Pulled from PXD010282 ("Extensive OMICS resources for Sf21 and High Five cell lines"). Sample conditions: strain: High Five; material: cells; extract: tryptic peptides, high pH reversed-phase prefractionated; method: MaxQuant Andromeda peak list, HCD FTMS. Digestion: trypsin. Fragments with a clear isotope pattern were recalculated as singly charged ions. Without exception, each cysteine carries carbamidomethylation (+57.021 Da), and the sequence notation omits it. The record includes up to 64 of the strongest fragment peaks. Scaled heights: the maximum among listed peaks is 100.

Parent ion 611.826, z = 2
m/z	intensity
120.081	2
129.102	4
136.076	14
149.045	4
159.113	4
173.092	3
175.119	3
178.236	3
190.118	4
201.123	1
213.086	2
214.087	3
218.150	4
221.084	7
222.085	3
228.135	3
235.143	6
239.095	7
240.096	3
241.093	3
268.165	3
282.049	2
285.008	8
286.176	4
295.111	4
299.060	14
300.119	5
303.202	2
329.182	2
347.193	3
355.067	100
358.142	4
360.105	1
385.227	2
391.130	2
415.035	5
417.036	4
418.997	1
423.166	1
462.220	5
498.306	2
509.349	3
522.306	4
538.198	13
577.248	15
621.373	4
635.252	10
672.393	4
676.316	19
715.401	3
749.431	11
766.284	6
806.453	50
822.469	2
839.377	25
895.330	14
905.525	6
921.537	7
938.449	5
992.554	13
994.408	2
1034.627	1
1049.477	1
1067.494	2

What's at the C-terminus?
That is arginine (R).

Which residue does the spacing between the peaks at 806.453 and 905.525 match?
Between the peaks lies a gap of 99.072, matching valine (V), for which the residue mass is 99.068.

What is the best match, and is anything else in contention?
ETSVGGAVFSLR
Probability correct: 0.99

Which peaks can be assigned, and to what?
175.119 -> y1, 522.306 -> y4, 621.373 -> y5, 749.431 -> y7, 806.453 -> y8, 905.525 -> y9, 992.554 -> y10, 213.086 -> b2-H2O, 300.119 -> b3-H2O, 228.135 -> internal-GAV, 120.081 -> imm F

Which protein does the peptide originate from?
Protein pellino isoform X1 (LOC118275291, A0A9R0DDP3, Spodoptera frugiperda), residues 279 to 290; it is shared, with other genes numbering 2.